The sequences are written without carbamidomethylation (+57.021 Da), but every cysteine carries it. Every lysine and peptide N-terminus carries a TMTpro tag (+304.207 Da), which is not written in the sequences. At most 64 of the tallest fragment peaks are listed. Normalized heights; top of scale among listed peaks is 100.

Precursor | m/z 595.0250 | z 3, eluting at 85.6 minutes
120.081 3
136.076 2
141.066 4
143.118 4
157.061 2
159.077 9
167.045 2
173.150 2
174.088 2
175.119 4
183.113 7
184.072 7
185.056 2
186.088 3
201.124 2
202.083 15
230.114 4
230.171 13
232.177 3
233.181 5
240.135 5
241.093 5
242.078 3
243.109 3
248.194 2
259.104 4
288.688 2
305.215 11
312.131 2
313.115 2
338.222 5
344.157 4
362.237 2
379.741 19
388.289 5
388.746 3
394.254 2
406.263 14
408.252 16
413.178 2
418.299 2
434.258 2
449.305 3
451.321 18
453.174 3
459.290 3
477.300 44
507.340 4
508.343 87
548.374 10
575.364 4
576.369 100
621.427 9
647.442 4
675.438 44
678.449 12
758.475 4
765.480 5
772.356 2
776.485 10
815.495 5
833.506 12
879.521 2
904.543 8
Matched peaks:
- 451.321: y1 +K
- 508.343: y2 +G
- 621.427: y3 +I
- 678.449: y4 +G
- 765.480: y5 +S
- 879.521: y6 +N
- 406.263: b1 +T
- 477.300: b2 +A
- 576.369: b3 +V
- 675.438: b4 +V
- 776.485: b5 +T
- 833.506: b6 +G
- 904.543: b7 +A
- 459.290: b2-H2O
- 758.475: b5-H2O
- 815.495: b6-H2O
- 449.305: a2
- 548.374: a3
- 647.442: a4
- 141.066: internal-TG-H2O
- 159.077: internal-TG
- 174.088: internal-NS-CO
- 183.113: internal-VT-H2O
- 184.072: internal-NS-H2O
- 186.088: internal-AN
- 201.124: internal-VT
- 202.083: internal-NS
- 230.114: internal-TGA
- 241.093: internal-NSG-H2O
- 243.109: internal-GAN
- 259.104: internal-NSG
- 344.157: internal-TGAN
- 305.215: whole tag
Possible identities:
1. TAVVTGANSGIGK (very high, 99%)
Molecular formula: C65[13C]14H137N17[15N]4O24 | Calculated mass: 1782.0496 Da | Mass error: +2.0 ppm | Cleavages seen: 12 of 12 | Observed mass: 1782.053 Da | Residues the ladder does not order: none

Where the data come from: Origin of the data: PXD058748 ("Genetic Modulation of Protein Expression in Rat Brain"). The material is from Rattus norvegicus. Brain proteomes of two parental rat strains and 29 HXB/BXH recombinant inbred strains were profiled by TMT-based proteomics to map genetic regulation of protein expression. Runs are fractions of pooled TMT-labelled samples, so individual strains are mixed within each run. Sample conditions: material: whole brain. Peptides were generated by digestion with trypsin. MS/MS on Orbitrap Fusion, fragmentation by HCD.